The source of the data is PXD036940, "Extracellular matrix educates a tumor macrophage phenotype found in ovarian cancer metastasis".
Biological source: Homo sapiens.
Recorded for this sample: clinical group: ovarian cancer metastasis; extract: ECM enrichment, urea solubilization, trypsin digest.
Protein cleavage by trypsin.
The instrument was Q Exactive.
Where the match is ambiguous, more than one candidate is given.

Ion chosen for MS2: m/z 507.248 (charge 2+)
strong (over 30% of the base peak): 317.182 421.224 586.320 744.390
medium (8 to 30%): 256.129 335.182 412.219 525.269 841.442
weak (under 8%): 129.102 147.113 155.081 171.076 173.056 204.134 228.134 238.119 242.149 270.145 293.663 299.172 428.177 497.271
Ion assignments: {"586.32": "y6", "317.18": "y3", "744.39": "y8", "421.22": "y9^2", "412.22": "y9-18^2", "335.18": "y7-18^2", "841.44": "y9", "256.13": "int(PGT)", "525.27": "int(PGTP(ox)GV)", "155.08": "int(PG)", "299.17": "y3-18", "293.66": "y6^2", "428.18": "b5", "270.15": "int(P(ox)GV)", "204.13": "y2", "147.11": "y1", "238.12": "int(PGT-18)", "171.08": "int(P(ox)G)", "129.10": "y1-18", "173.06": "b2"}
Peptide matches:
1) GDPGTP(ox)GVP(ox)GK (more likely than not, 70%)
2) something unlisted (less likely, 30%)
Measured neutral mass: 1012.481 Da